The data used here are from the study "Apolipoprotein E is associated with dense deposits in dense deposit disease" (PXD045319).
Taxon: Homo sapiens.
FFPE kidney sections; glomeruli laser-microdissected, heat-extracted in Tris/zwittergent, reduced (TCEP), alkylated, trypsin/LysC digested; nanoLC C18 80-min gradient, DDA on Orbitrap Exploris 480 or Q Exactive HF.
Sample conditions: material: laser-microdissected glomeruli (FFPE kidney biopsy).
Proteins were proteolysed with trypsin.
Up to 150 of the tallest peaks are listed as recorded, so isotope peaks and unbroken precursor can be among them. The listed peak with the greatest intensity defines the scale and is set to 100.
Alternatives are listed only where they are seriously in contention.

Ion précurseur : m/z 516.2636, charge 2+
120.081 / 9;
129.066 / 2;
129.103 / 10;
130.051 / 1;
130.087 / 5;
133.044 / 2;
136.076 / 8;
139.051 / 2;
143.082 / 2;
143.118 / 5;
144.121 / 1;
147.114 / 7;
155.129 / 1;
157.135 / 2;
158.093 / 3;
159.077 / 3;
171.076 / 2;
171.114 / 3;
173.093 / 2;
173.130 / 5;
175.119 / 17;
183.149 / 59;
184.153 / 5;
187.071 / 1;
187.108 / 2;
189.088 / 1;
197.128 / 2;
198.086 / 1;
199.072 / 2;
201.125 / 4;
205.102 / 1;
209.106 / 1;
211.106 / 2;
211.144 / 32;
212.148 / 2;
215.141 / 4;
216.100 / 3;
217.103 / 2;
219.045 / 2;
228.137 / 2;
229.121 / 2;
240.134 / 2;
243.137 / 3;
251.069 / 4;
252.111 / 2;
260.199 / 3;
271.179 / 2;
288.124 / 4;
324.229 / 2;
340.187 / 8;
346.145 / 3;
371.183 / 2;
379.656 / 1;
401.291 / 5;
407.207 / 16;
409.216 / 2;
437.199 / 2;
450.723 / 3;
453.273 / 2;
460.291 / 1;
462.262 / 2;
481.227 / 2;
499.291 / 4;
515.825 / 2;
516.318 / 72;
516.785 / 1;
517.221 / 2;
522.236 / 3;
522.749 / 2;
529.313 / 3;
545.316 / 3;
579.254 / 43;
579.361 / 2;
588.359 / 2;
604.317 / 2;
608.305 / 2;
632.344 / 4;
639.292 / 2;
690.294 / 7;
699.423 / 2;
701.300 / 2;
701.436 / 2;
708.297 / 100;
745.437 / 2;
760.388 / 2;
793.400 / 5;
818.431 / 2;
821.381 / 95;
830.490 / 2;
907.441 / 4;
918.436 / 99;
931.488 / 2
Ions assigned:
175.119 → y(1)
407.207 → y(3)
522.236 → y(4)
579.254 → y(5)
708.297 → y(6)
821.381 → y(7)
918.436 → y(8)
211.144 → b(2)
324.229 → b(3)
453.273 → b(4)
158.093 → y(1)-NH3
690.294 → y(6)-H2O
183.149 → a(2)
159.077 → internal-EG-CO
187.071 → internal-EG
340.187 → internal-PLE
184.153 → a(2)+i
212.148 → b(2)+i
Likeliest peptide: LPLEGN(deam)TMR
P(correct): 99%
Elemental formula: C43H74N12O15S | Monoisotopic mass: 1030.5117 Da | Share of listed intensity explained: 65% | Cleavages seen: 7 of 8 | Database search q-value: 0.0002 | Protein's organism: Homo sapiens | Observed mass: 1030.513 Da